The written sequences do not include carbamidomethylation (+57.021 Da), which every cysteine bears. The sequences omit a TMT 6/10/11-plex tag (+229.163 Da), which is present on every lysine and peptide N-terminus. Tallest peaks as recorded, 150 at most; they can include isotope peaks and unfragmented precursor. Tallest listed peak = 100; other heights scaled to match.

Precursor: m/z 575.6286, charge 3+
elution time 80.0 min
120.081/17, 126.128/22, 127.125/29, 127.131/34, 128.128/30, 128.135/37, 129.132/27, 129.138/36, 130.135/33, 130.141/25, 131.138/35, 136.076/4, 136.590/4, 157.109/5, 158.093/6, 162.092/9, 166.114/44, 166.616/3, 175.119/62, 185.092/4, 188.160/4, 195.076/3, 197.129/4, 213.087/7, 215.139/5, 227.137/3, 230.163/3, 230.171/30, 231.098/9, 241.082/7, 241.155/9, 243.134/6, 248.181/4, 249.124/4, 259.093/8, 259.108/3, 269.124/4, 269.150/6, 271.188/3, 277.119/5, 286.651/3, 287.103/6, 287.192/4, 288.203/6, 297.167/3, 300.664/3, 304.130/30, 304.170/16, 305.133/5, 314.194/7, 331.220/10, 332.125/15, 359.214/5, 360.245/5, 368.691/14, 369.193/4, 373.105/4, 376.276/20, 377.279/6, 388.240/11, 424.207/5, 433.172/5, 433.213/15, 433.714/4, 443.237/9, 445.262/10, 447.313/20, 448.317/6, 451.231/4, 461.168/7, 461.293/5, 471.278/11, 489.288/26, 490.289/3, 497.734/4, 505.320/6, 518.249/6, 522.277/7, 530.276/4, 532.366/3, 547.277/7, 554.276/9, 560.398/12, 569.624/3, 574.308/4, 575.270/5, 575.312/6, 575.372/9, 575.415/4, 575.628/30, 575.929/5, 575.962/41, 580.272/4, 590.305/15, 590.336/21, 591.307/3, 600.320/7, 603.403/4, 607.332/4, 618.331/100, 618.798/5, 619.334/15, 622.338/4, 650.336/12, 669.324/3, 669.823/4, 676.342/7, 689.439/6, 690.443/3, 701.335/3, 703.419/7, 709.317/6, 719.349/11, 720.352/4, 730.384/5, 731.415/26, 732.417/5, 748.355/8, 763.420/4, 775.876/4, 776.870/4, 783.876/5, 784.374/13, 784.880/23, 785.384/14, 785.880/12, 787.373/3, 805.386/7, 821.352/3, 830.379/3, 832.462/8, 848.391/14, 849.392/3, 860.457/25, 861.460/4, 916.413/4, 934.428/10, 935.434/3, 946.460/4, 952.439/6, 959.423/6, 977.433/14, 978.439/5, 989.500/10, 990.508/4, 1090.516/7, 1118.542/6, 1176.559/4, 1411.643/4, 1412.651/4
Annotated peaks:
y1+ +R	175.12
y2+ +R	331.22
y2++	166.11
y4+ +FE	607.33
y4++	304.17
y5++ +E	368.69
y6++ +E	433.21
y7++ +E	497.73
y8++ +L	554.28
y9++ +E	618.80
y10++ +T	669.32
b1+ +G	287.19
b2+ +T	388.24
b3+ +T	489.29
b4+ +E	618.33
b5+ +L	731.42
b6+ +E	860.46
b7+ +E	989.50
b8+ +E	1118.54
b11++ +FER	775.88
y1-H2O+	157.11
y1-NH3+	158.09
y2-NH3+	314.19
y3-NH3+	443.24
y4-NH3+	590.31
y5-NH3+	719.35
y6-NH3+	848.39
y6-H2O++	424.21
y7-NH3+	977.43
y8-NH3+	1090.52
b3-H2O+	471.28
b4-H2O+	600.32
a2+	360.25
a3+	461.29
a4+	590.34
a5+	703.42
a6+	832.46
precursor-H2O+++	569.62
precursor+++	575.63
internal-TE-H2O	213.09
internal-EL-CO	215.14
internal-TE	231.10
internal-EE-H2O	241.08
internal-EL	243.13
internal-EF-CO	249.12
internal-EE	259.09
internal-EF-H2O	259.11
internal-EF	277.12
immonium F	120.08
intact tag	230.17
reporter	126.13
reporter	127.13
reporter	127.13
reporter	128.13
reporter	128.14
reporter	129.13
reporter	129.14
reporter	130.14
reporter	130.14
reporter	131.14
y2++ isotope	166.62
y5++ isotope	369.19
y6++ isotope	433.71
b3+ isotope	490.29
precursor+++ isotope	575.96
y4-NH3+ isotope	591.31
b4+ isotope	619.33
y10++ isotope	669.82
y5-NH3+ isotope	720.35
b5+ isotope	732.42
y6-NH3+ isotope	849.39
b6+ isotope	861.46
y7-NH3+ isotope	978.44
b7+ isotope	990.51
ID: GTTELEEEFERR (prob. 99%)
PTMs: only the fixed ones
Precursor error: +3.5 ppm
Matched intensity: 69%
Bond coverage: 10 of 11
Residues the ladder does not order: F9-E10

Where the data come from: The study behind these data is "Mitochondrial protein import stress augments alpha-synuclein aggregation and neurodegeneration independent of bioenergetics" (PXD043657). The sample derives from Mus musculus. Conditions of this sample: material: spinal cord, Triton X-100 insoluble fraction; extract: 0.5% Triton X-100 insoluble fraction. Proteins were digested with trypsin. Mass spectrometer used: Orbitrap Fusion Lumos.